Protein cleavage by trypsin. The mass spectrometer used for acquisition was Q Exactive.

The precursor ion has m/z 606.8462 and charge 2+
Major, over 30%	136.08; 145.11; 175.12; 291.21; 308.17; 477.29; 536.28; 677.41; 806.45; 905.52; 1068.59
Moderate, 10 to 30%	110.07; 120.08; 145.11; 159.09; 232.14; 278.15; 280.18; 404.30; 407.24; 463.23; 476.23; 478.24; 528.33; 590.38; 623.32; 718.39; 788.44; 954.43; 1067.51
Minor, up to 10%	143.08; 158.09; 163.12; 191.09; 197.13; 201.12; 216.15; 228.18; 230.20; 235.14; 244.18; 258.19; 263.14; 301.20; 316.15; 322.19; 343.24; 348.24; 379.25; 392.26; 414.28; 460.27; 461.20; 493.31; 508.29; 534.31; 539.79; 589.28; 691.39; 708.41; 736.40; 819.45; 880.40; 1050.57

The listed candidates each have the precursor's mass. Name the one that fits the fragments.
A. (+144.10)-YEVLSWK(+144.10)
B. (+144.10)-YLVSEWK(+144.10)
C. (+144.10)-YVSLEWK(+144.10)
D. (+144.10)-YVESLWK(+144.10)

Choice D, (+144.10)-YVESLWK(+144.10).

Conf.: 99%
Explained peaks:
mz,ion
136.08,imm Y
145.11,tag ion
159.09,imm W
201.12,int. SL
280.18,a1+
291.21,y1+
308.17,b1+
316.15,int. VES
379.25,a2+
407.24,b2+
460.27,y2-NH3+
477.29,y2+
508.29,a3+
536.28,b3+
590.38,y3+
623.32,b4+
677.41,y4+
708.41,a5+
718.39,b5-H2O+
736.40,b5+
788.44,y5-H2O+
806.45,y5+
905.52,y6+